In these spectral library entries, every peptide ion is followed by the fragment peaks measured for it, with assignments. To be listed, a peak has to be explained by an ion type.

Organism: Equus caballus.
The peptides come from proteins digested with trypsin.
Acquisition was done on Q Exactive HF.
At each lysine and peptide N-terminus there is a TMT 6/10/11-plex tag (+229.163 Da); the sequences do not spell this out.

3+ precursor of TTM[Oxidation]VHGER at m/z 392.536
MZ 110.072, rel_int 100, id imm. H
MZ 112.087, rel_int 3, id imm. R-NH3
MZ 158.092, rel_int 7, id y1-NH3
MZ 159.076, rel_int 2, id internal GE-CO
MZ 175.119, rel_int 31, id y1
MZ 187.071, rel_int 2, id internal GE
MZ 195.087, rel_int 4, id internal HG
MZ 230.170, rel_int 13, id tag ion
MZ 237.134, rel_int 3, id internal VH
MZ 249.624, rel_int 32, id y4^2
MZ 287.135, rel_int 2, id y2-NH3
MZ 299.158, rel_int 3, id y5^2
MZ 303.223, rel_int 2, id a1
MZ 304.161, rel_int 4, id y2
MZ 331.218, rel_int 6, id b1
MZ 344.156, rel_int 3, id y3-NH3
MZ 361.182, rel_int 47, id y3
MZ 371.207, rel_int 7, id p-CH4SO^3
MZ 404.270, rel_int 4, id a2
MZ 414.255, rel_int 11, id b2-H2O
MZ 432.265, rel_int 25, id b2
MZ 481.216, rel_int 2, id y4-NH3
MZ 498.241, rel_int 36, id y4
MZ 515.302, rel_int 26, id b3-CH4SO
MZ 579.301, rel_int 7, id b3
MZ 597.310, rel_int 7, id y5
MZ 614.371, rel_int 11, id b4-CH4SO
MZ 650.375, rel_int 2, id a4
MZ 678.369, rel_int 2, id b4
MZ 680.347, rel_int 3, id y6-CH4SO
Confidence: very high

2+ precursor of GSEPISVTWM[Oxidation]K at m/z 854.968
MZ 159.092, rel_int 5, id imm. W
MZ 230.170, rel_int 73, id tag ion
MZ 259.196, rel_int 2, id a1
MZ 287.191, rel_int 7, id b1
MZ 298.176, rel_int 2, id internal PIS
MZ 346.228, rel_int 6, id a2
MZ 374.223, rel_int 11, id b2
MZ 376.275, rel_int 23, id y1
MZ 459.312, rel_int 13, id y2-CH4SO
MZ 475.271, rel_int 18, id a3
MZ 503.266, rel_int 40, id b3
MZ 523.310, rel_int 3, id y2
MZ 600.318, rel_int 7, id b4
MZ 645.392, rel_int 10, id y3-CH4SO
MZ 685.408, rel_int 10, id a5
MZ 709.388, rel_int 3, id y3
MZ 713.403, rel_int 10, id b5
MZ 746.439, rel_int 15, id y4-CH4SO
MZ 772.440, rel_int 3, id a6
MZ 782.423, rel_int 4, id b6-H2O
MZ 800.434, rel_int 12, id b6
MZ 810.437, rel_int 4, id y4
MZ 822.971, rel_int 100, id p-CH4SO^2
MZ 845.507, rel_int 4, id y5-CH4SO
MZ 871.509, rel_int 5, id a7
MZ 881.493, rel_int 4, id b7-H2O
MZ 899.503, rel_int 10, id b7
MZ 932.539, rel_int 10, id y6-CH4SO
MZ 972.557, rel_int 2, id a8
MZ 982.540, rel_int 4, id b8-H2O
MZ 996.537, rel_int 2, id y6
MZ 1000.551, rel_int 9, id b8
MZ 1142.678, rel_int 15, id y8-CH4SO
MZ 1158.635, rel_int 10, id a9
MZ 1168.621, rel_int 2, id b9-H2O
MZ 1186.629, rel_int 4, id b9
MZ 1206.674, rel_int 3, id y8
MZ 1269.670, rel_int 2, id b10-CH4SO
MZ 1358.744, rel_int 2, id y10-CH4SO
Confidence: very high

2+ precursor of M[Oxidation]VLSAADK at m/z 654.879
MZ 230.170, rel_int 26, id tag ion
MZ 358.264, rel_int 15, id y1-H2O
MZ 376.275, rel_int 25, id y1
MZ 377.205, rel_int 5, id b1
MZ 412.275, rel_int 8, id b2-CH4SO
MZ 448.279, rel_int 1, id a2
MZ 476.273, rel_int 2, id b2
MZ 491.302, rel_int 5, id y2
MZ 525.359, rel_int 6, id b3-CH4SO
MZ 562.339, rel_int 6, id y3
MZ 589.357, rel_int 2, id b3
MZ 612.392, rel_int 5, id b4-CH4SO
MZ 622.884, rel_int 100, id p-CH4SO^2
MZ 633.376, rel_int 5, id y4
MZ 645.876, rel_int 2, id p-H2O^2
MZ 683.427, rel_int 4, id b5-CH4SO
MZ 720.407, rel_int 9, id y5
MZ 754.464, rel_int 3, id b6-CH4SO
MZ 833.492, rel_int 8, id y6
MZ 869.492, rel_int 9, id b7-CH4SO
MZ 932.562, rel_int 7, id y7
MZ 933.491, rel_int 1, id b7
Confidence: very high